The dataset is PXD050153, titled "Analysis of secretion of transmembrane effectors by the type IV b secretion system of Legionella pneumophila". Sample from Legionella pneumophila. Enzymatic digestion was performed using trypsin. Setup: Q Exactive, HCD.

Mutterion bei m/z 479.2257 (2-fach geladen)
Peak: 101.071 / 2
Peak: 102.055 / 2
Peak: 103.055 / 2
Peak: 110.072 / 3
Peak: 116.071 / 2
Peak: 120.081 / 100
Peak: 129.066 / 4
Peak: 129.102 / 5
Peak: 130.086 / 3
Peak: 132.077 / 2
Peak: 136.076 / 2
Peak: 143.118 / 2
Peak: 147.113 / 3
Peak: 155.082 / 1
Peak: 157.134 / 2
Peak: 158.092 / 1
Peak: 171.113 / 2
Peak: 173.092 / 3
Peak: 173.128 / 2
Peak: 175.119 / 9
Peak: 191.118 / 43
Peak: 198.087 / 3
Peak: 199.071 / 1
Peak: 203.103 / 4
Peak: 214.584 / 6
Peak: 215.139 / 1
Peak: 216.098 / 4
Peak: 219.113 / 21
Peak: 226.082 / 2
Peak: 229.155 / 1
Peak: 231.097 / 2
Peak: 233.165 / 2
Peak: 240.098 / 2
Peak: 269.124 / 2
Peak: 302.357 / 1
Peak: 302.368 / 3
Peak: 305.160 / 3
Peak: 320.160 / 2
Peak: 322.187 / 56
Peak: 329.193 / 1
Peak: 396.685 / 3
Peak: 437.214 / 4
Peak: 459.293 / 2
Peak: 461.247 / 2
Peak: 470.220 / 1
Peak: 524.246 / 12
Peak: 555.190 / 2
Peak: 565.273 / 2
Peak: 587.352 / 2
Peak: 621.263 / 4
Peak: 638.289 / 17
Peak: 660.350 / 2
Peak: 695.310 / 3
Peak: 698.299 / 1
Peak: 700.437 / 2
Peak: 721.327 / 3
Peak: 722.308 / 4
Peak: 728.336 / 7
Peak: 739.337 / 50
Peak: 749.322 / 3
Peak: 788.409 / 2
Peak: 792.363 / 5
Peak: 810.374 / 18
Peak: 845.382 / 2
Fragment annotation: [(175.119, "y1 +R"), (322.187, "y2 +F"), (437.214, "y3 +D"), (524.246, "y4 +S"), (638.289, "y5 +N"), (739.337, "y6 +T"), (810.374, "y7 +A"), (219.113, "b2 +FA"), (320.160, "b3 +T"), (158.092, "y1-NH3"), (305.160, "y2-NH3"), (621.263, "y5-NH3"), (721.327, "y6-H2O"), (722.308, "y6-NH3"), (792.363, "y7-H2O"), (396.685, "y7-H2O++"), (191.118, "a2"), (470.220, "precursor-H2O++"), (155.082, "int AT-H2O"), (173.092, "int AT"), (198.087, "int TN-H2O"), (216.098, "int TN"), (120.081, "imm. F")]
Assignment: FATNSDFR
Estimated probability: 0.99
Calculated monoisotopic mass: 956.4352 Da
Precursor error: +1.7 ppm
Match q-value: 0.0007
Order not shown by the fragments: none